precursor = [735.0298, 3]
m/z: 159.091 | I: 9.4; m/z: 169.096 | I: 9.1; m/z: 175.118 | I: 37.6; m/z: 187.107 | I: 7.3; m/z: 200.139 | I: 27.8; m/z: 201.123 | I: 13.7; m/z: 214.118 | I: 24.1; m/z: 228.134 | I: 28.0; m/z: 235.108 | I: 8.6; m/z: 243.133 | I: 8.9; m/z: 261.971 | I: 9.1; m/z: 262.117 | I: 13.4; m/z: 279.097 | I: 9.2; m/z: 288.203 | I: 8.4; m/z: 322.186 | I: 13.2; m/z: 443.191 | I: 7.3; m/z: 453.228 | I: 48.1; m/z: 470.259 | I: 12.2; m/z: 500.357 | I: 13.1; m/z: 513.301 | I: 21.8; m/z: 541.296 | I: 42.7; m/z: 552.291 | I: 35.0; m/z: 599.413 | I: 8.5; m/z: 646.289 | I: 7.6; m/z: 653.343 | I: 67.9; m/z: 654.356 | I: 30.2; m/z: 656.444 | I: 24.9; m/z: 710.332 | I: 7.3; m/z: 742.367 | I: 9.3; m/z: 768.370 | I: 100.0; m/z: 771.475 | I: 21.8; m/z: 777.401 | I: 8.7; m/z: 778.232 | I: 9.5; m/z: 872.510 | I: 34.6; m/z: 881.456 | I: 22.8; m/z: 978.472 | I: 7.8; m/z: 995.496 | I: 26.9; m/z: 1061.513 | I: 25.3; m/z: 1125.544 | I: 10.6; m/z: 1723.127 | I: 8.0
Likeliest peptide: APTTGIIEYDFNLDTVMFR (prob. 99%)
Mods: none | Calculated mass: 2202.0667 Da | Precursor error: +0.4 ppm | Matched intensity: 69% | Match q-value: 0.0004 | Source protein: Guanine nucleotide-binding protein subunit alpha (TRIADDRAFT_64258, B3S7R3) | Position in protein: 178-196 | Observed mass: 2202.068 Da | Order taken from the database: A1-P2, T3-I6, I7-D10
Matched peaks:
m/z: 159.091 | I: 9.4 n/a; m/z: 169.096 | I: 9.1 b2; m/z: 175.118 | I: 37.6 y1; m/z: 187.107 | I: 7.3 n/a; m/z: 200.139 | I: 27.8 int. NL-CO; m/z: 201.123 | I: 13.7 int. TV; m/z: 214.118 | I: 24.1 n/a; m/z: 228.134 | I: 28.0 int. NL; m/z: 235.108 | I: 8.6 n/a; m/z: 243.133 | I: 8.9 int. IE; m/z: 261.971 | I: 9.1 n/a; m/z: 262.117 | I: 13.4 int. FN; m/z: 279.097 | I: 9.2 int. YD; m/z: 288.203 | I: 8.4 n/a; m/z: 322.186 | I: 13.2 y2; m/z: 443.191 | I: 7.3 n/a; m/z: 453.228 | I: 48.1 y3; m/z: 470.259 | I: 12.2 int. PTTGI; m/z: 500.357 | I: 13.1 n/a; m/z: 513.301 | I: 21.8 a6; m/z: 541.296 | I: 42.7 b6; m/z: 552.291 | I: 35.0 y4; m/z: 599.413 | I: 8.5 n/a; m/z: 646.289 | I: 7.6 n/a; m/z: 653.343 | I: 67.9 y5; m/z: 654.356 | I: 30.2 n/a; m/z: 656.444 | I: 24.9 n/a; m/z: 710.332 | I: 7.3 n/a; m/z: 742.367 | I: 9.3 n/a; m/z: 768.370 | I: 100.0 y6; m/z: 771.475 | I: 21.8 n/a; m/z: 777.401 | I: 8.7 n/a; m/z: 778.232 | I: 9.5 n/a; m/z: 872.510 | I: 34.6 n/a; m/z: 881.456 | I: 22.8 y7; m/z: 978.472 | I: 7.8 y8-NH3; m/z: 995.496 | I: 26.9 y8; m/z: 1061.513 | I: 25.3 b10; m/z: 1125.544 | I: 10.6 y9-NH3; m/z: 1723.127 | I: 8.0 n/a

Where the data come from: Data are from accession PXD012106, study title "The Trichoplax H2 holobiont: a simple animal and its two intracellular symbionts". Sample organism: Trichoplax sp. H2. Sample conditions: material: whole animals. The enzyme used for digestion was trypsin. Instrument = Q Exactive; fragmentation = HCD.